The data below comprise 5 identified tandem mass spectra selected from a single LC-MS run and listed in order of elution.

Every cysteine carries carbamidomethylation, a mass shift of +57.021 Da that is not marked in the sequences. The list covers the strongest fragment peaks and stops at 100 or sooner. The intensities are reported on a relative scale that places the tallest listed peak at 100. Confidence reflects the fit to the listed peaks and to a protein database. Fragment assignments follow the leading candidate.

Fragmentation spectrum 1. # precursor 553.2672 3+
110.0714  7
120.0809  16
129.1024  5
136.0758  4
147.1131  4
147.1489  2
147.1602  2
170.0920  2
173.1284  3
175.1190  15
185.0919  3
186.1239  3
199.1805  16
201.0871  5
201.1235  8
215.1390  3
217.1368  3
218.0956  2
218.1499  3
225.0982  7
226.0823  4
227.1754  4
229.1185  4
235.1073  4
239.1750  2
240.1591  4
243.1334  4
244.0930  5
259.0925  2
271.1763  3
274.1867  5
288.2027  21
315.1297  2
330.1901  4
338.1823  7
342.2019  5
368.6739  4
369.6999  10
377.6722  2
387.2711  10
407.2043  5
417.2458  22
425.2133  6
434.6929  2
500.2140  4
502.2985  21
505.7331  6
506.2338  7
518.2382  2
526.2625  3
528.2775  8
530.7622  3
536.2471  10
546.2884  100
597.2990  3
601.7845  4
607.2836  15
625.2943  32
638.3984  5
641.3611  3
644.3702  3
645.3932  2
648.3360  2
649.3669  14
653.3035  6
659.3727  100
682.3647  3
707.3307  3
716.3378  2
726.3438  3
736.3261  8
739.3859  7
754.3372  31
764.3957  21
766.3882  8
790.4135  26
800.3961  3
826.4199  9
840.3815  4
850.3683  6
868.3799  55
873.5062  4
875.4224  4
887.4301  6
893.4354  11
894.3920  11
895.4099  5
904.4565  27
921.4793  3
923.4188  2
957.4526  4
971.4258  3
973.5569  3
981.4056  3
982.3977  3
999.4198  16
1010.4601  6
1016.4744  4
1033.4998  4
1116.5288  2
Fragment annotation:
- 175.1190: y_1
- 288.2027: y_2
- 417.2458: y_3
- 546.2884: y_4
- 659.3727: y_5
- 330.1901: y_5^2
- 790.4135: y_6
- 904.4565: y_7
- 1033.4998: y_8
- 225.0982: b_2
- 338.1823: b_3
- 425.2133: b_4
- 625.2943: b_6
- 754.3372: b_7
- 377.6722: b_7^2
- 868.3799: b_8
- 434.6929: b_8^2
- 999.4198: b_9
- 500.2140: b_9^2
- 271.1763: y_2-17
- 528.2775: y_4-18
- 641.3611: y_5-18
- 887.4301: y_7-17
- 1016.4744: y_8-17
- 407.2043: b_4-18
- 536.2471: b_5-18
- 607.2836: b_6-18
- 736.3261: b_7-18
- 850.3683: b_8-18
- 981.4056: b_9-18
- 982.3977: b_9-17
- 597.2990: a_6
- 726.3438: a_7
- 840.3815: a_8
- 971.4258: a_9
- 173.1284: int SI-28
- 201.0871: int EA
- 201.1235: int SI
- 215.1390: int LE-28
- 226.0823: int EN-18
- 243.1334: int LE
- 244.0930: int EN
- 259.0925: int EE
- 315.1297: int AEN
- 110.0714: imm. H
Leading candidate: HSISEAENMLEELR
Estimated confidence: 99%
Runners-up: none

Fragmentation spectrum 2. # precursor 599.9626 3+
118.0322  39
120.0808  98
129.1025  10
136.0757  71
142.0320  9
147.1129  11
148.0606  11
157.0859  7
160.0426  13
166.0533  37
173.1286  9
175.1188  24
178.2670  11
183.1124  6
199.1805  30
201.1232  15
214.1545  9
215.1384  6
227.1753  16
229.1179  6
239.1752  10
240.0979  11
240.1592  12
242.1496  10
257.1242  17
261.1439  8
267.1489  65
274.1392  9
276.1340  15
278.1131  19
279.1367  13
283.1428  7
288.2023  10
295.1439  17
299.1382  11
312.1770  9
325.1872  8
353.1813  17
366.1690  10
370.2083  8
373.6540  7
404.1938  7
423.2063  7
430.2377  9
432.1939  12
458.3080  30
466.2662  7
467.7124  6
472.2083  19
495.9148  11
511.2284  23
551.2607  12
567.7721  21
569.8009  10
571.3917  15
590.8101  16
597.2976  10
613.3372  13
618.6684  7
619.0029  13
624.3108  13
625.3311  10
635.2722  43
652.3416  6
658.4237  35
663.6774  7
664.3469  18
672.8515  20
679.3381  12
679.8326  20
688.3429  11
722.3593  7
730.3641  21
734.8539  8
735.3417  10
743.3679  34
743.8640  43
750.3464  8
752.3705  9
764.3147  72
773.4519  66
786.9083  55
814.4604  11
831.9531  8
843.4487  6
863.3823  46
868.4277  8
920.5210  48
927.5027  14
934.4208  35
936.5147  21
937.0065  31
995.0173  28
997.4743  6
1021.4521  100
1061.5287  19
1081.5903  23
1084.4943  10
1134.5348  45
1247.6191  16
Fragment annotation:
- 175.1188: y_1
- 312.1770: y_2
- 472.2083: y_3
- 635.2722: y_4
- 764.3147: y_5
- 863.3823: y_6
- 432.1939: y_6^2
- 934.4208: y_7
- 467.7124: y_7^2
- 1021.4521: y_8
- 511.2284: y_8^2
- 1134.5348: y_9
- 567.7721: y_9^2
- 1247.6191: y_10
- 624.3108: y_10^2
- 688.3429: y_11^2
- 752.3705: y_12^2
- 295.1439: b_2
- 423.2063: b_3
- 551.2607: b_4
- 664.3469: b_5
- 373.6540: y_5-18^2
- 679.3381: y_11-18^2
- 679.8326: y_11-17^2
- 743.3679: y_12-18^2
- 743.8640: y_12-17^2
- 267.1489: a_2
- 173.1286: int IS-28
- 183.1124: int IS-18
- 199.1805: int II-28
- 201.1232: int IS
- 214.1545: int QI-28
- 227.1753: int II
- 229.1179: int VE
- 242.1496: int QI
- 257.1242: int QQ
- 276.1340: int FQ
- 370.2083: int QQI
- 404.1938: int FQQ
- 120.0808: imm. F
- 136.0757: imm. Y
Leading candidate: FFQQIISAVEYCHR
Estimated confidence: 99%
Runners-up: none

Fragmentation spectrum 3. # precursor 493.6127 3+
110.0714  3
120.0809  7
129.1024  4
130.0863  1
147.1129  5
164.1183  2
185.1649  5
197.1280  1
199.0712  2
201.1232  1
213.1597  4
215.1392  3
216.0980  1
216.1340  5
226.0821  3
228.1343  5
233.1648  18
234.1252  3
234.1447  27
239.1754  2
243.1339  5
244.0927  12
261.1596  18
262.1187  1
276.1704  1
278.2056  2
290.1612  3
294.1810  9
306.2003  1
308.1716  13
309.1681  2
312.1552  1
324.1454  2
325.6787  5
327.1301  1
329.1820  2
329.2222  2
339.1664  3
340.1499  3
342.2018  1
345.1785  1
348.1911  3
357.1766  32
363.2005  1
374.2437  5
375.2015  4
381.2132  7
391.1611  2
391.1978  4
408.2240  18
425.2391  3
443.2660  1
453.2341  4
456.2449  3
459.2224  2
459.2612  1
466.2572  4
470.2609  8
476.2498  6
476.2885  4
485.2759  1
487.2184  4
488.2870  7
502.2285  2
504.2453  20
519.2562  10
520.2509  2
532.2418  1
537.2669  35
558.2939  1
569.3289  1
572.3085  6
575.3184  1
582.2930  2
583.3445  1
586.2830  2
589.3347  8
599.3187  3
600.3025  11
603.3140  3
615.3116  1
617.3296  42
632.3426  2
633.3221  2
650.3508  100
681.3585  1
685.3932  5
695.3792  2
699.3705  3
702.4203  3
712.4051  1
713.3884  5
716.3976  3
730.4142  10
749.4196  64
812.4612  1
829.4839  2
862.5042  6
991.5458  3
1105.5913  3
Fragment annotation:
- 147.1129: y_1
- 294.1810: y_2
- 408.2240: y_3
- 537.2669: y_4
- 650.3508: y_5
- 325.6787: y_5^2
- 749.4196: y_6
- 862.5042: y_7
- 991.5458: y_8
- 1105.5913: y_9
- 261.1596: b_2
- 374.2437: b_3
- 488.2870: b_4
- 617.3296: b_5
- 730.4142: b_6
- 829.4839: b_7
- 129.1024: y_1-18
- 130.0863: y_1-17
- 276.1704: y_2-18
- 391.1978: y_3-17
- 519.2562: y_4-18
- 632.3426: y_5-18
- 633.3221: y_5-17
- 599.3187: b_5-18
- 600.3025: b_5-17
- 712.4051: b_6-18
- 713.3884: b_6-17
- 812.4612: b_7-17
- 233.1648: a_2
- 589.3347: a_5
- 702.4203: a_6
- 185.1649: int LV-28
- 213.1597: int LV
- 215.1392: int EL-28
- 216.0980: int NE-28
- 226.0821: int NE-18
- 228.1343: int IN
- 234.1252: int NF-28
- 243.1339: int EL
- 244.0927: int NE
- 262.1187: int NF
- 339.1664: int INE-18
- 342.2018: int ELV
- 357.1766: int INE
- 375.2015: int FIN
- 391.1611: int ENF
- 456.2449: int NELV
- 470.2609: int INEL
- 504.2453: int FINE
- 120.0809: imm. F
Leading candidate: LFINELVLENFK
Estimated confidence: 99%
Runners-up: none

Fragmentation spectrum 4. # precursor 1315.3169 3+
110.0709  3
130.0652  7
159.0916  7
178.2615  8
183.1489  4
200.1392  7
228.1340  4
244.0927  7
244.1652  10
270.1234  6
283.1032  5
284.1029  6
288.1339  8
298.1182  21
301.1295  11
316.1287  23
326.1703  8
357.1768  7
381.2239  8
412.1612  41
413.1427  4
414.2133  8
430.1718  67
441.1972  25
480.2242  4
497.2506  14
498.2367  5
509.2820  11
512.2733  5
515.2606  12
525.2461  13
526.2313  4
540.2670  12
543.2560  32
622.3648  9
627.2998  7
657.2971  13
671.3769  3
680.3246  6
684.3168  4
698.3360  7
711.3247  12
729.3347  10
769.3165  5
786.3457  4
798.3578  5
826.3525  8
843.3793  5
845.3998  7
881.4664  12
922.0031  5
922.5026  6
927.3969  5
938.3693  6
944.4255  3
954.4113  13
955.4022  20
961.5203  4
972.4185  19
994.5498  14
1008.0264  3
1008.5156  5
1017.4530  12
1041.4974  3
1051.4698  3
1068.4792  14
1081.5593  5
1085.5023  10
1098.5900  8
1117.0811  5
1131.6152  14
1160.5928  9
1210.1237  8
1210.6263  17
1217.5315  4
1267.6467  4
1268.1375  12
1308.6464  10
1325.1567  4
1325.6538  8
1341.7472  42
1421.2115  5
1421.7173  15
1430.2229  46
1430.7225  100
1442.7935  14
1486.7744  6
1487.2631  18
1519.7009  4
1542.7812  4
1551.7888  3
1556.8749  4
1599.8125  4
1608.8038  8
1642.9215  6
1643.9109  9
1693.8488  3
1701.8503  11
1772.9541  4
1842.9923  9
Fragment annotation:
- 244.1652: y_2
- 381.2239: y_3
- 509.2820: y_5
- 622.3648: y_6
- 881.4664: y_8
- 994.5498: y_9
- 1131.6152: y_10
- 1341.7472: y_12
- 671.3769: y_12^2
- 1442.7935: y_13
- 1642.9215: y_15
- 1842.9923: y_17
- 922.0031: y_17^2
- 1008.0264: y_19^2
- 1081.5593: y_20^2
- 1117.0811: y_21^2
- 1160.5928: y_22^2
- 1210.1237: y_23^2
- 1267.6467: y_24^2
- 1325.1567: y_25^2
- 1430.2229: y_27^2
- 1486.7744: y_28^2
- 316.1287: b_2
- 430.1718: b_3
- 543.2560: b_4
- 729.3347: b_5
- 843.3793: b_6
- 972.4185: b_7
- 1085.5023: b_8
- 1421.2115: y_27-18^2
- 1421.7173: y_27-17^2
- 1542.7812: y_29-17^2
- 1599.8125: y_30-17^2
- 298.1182: b_2-18
- 412.1612: b_3-18
- 413.1427: b_3-17
- 525.2461: b_4-18
- 526.2313: b_4-17
- 711.3247: b_5-18
- 826.3525: b_6-17
- 954.4113: b_7-18
- 955.4022: b_7-17
- 1068.4792: b_8-17
- 288.1339: a_2
- 515.2606: a_4
- 944.4255: a_7
- 200.1392: int NI-28
- 228.1340: int NI
- 244.0927: int NE
- 301.1295: int WN
- 326.1703: int PID
- 357.1768: int NEI
- 414.2133: int WNI
- 441.1972: int PIDD
- 540.2670: int PIDDV
- 627.2998: int PIDDVS
- 110.0709: imm. H
- 159.0916: imm. W
- 922.5026: y_17^2 M+1
- 1210.6263: y_23^2 M+1
- 1268.1375: y_24^2 M+1
- 1325.6538: y_25^2 M+1
- 1430.7225: y_27^2 M+1
- 1643.9109: y_15 M+1
Leading candidate: EWNIWNEIPIDDVSAFGDAESLTPLHLCVLGAHPK
Estimated confidence: 99%
Runners-up: none

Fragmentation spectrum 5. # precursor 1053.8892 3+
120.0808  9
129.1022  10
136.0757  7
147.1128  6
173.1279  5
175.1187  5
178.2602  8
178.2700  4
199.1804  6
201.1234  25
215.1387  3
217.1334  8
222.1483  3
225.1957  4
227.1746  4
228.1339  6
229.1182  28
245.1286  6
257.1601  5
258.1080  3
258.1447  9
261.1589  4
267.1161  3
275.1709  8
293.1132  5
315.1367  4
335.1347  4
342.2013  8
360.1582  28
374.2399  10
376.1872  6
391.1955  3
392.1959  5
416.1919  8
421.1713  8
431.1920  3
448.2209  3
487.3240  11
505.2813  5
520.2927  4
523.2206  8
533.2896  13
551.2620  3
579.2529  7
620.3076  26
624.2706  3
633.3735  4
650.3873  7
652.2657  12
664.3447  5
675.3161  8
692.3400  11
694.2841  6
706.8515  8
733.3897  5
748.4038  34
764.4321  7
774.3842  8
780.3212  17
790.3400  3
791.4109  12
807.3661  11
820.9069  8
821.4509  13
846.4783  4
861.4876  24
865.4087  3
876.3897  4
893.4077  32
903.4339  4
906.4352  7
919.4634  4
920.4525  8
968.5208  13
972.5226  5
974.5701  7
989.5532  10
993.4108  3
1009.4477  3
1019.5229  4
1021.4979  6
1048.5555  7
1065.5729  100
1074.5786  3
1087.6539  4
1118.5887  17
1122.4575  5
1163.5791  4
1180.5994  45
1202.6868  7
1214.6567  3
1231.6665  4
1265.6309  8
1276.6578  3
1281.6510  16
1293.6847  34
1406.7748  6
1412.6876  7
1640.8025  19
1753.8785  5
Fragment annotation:
- 147.1128: y_1
- 275.1709: y_2
- 374.2399: y_3
- 487.3240: y_4
- 650.3873: y_5
- 764.4321: y_6
- 821.4509: y_7
- 968.5208: y_8
- 1065.5729: y_9
- 533.2896: y_9^2
- 1180.5994: y_10
- 1293.6847: y_11
- 1406.7748: y_12
- 229.1182: b_2
- 360.1582: b_3
- 523.2206: b_4
- 652.2657: b_5
- 780.3212: b_6
- 893.4077: b_7
- 1021.4979: b_8
- 1265.6309: b_10
- 1412.6876: b_11
- 706.8515: b_11^2
- 1640.8025: b_13
- 820.9069: b_13^2
- 1753.8785: b_14
- 129.1022: y_1-18
- 257.1601: y_2-18
- 258.1447: y_2-17
- 1048.5555: y_9-17
- 1163.5791: y_10-17
- 1276.6578: y_11-17
- 201.1234: a_2
- 624.2706: a_5
- 865.4087: a_7
- 199.1804: int LI-28
- 217.1334: int PF-28
- 227.1746: int LI
- 228.1339: int VQ
- 245.1286: int PF
- 258.1080: int EQ
- 261.1589: int FL
- 293.1132: int YE
- 335.1347: int GNY
- 342.2013: int LDL
- 376.1872: int FLD
- 391.1955: int NYL
- 392.1959: int PFF
- 416.1919: int PFGN
- 421.1713: int YEQ
- 448.2209: int GNYL
- 505.2813: int PFFL
- 520.2927: int KPFF
- 579.2529: int PFGNY
- 620.3076: int PFFLD
- 692.3400: int PFGNYL
- 733.3897: int PFFLDL
- 120.0808: imm. F
- 136.0757: imm. Y
Leading candidate: DLMYEQIKPFFLDLILDPFGNYLVQK
Estimated confidence: 99%
Runners-up: none

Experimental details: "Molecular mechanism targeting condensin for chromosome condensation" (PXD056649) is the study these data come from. The sample material stems from Saccharomyces cerevisiae. The sample: material: recombinant full-length Sgo1 with condensin holo-complex; treatment: BS3 crosslinking; extract: gel band, GluC then trypsin digest. For digestion, trypsin was used. Acquired on Orbitrap Fusion Lumos.